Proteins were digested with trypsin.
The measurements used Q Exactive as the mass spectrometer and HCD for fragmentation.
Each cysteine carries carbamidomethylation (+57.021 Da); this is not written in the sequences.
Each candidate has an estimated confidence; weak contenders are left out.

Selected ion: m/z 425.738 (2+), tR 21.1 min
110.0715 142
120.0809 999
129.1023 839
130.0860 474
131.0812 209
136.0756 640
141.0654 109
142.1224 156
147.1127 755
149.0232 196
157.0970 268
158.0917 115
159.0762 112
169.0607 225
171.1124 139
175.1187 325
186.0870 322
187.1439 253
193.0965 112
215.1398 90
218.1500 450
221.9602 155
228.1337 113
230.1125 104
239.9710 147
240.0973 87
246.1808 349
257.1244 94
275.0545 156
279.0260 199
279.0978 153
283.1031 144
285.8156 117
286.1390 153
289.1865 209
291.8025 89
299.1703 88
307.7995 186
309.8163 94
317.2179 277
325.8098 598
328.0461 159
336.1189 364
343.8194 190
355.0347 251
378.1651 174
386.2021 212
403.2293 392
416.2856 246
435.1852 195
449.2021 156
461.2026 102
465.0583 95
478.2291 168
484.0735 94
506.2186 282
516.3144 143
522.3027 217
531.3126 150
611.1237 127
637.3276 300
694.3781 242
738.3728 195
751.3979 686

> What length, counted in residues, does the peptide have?
The peptide has 8 residues.

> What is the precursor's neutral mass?
The value is 849.461 Da, the product of (m/z − 1.00728) and 2.

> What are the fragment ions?
147.1127 -> y1 +K, 246.1808 -> y2 +V, 317.2179 -> y3 +A, 416.2856 -> y4 +V, 531.3126 -> y5 +D, 694.3781 -> y6 +Y, 751.3979 -> y7 +G, 157.0970 -> b2 +VG, 435.1852 -> b4 +YD, 130.0860 -> y1-17, 129.1023 -> a2, 286.1390 -> internal-DVA, 336.1189 -> internal-GYD, 378.1651 -> internal-YDV, 449.2021 -> internal-YDVA, 136.0756 -> immonium Y

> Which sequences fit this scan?
VGYDVAVK (99%)